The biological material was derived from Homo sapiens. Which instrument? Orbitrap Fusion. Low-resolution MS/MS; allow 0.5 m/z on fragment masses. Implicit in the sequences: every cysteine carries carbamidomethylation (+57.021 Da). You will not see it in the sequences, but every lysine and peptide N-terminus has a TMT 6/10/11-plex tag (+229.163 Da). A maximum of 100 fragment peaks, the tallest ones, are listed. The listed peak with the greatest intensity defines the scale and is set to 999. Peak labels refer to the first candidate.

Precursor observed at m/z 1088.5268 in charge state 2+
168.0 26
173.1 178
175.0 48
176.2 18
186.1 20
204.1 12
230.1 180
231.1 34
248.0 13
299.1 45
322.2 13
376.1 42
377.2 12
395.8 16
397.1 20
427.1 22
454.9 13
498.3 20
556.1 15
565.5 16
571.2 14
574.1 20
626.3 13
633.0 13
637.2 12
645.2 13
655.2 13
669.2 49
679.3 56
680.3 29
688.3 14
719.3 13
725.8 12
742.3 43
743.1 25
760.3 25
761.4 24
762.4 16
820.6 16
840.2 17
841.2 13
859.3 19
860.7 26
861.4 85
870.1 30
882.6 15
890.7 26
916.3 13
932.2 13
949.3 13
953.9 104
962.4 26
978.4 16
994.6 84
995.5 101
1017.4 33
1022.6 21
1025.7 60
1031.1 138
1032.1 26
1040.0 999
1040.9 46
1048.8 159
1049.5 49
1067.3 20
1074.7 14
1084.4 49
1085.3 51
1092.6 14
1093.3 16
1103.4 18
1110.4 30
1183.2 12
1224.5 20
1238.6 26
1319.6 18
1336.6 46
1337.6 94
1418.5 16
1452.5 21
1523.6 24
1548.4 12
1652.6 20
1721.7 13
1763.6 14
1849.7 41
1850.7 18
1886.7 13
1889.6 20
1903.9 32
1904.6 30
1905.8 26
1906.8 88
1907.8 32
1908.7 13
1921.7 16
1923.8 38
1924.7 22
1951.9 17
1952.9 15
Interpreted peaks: 376.1 -> y(1) | 679.3 -> y(3) | 994.6 -> y(5) | 1336.6 -> y(8) | 890.7 -> y(12)(2+) | 1067.3 -> b(7) | 427.1 -> b(2)-98 | 556.1 -> b(3)-98 | 742.3 -> b(5)-98 | 1049.5 -> b(7)-18 | 1084.4 -> b(8)-98 | 1040.0 -> precursor-98(2+) | 377.2 -> y(1) isotope | 680.3 -> y(3) isotope | 743.1 -> b(5)-98 isotope
Putative IDs:
1. S(ph)QEADVQDWEFRK (0.99)
Molecular formula: C87[13C]8H145N22[15N]2O32P; Mass error: -0.6 ppm; Bonds covered: 6 of 12; Organism: Homo sapiens